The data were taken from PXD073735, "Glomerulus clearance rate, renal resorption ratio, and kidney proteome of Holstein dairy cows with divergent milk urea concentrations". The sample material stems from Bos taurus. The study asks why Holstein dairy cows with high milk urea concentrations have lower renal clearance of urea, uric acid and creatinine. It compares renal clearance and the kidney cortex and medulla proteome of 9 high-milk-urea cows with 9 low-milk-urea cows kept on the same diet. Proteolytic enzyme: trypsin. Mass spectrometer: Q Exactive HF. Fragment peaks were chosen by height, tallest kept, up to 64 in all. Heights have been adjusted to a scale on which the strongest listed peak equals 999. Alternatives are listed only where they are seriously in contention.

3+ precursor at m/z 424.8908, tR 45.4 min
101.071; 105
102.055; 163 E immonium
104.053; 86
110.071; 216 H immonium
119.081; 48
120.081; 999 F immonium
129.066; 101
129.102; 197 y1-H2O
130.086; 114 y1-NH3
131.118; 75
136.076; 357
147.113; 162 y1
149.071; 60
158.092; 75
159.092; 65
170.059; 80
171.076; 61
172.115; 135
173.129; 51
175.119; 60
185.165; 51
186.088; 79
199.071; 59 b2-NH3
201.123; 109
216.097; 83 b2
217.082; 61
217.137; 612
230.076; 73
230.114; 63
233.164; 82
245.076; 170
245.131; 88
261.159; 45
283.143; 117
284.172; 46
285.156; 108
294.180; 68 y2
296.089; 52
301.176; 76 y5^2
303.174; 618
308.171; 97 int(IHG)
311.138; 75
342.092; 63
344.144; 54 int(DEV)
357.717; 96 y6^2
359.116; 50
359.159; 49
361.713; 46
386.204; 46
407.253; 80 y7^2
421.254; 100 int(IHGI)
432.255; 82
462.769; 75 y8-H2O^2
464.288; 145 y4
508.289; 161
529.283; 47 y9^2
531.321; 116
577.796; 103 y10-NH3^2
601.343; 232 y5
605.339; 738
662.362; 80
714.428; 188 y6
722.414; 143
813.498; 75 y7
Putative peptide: TNDEVIHGIFK
Certainty: firm
Mods: none
Elemental formula: C57H89N15O18
Theoretical neutral mass: 1271.6510 Da
Matched intensity: 39%
Backbone bonds with an ion: 7 of 10
Organism: Bos taurus
Order taken from the database: T1-N2, D3-E4, G8-I9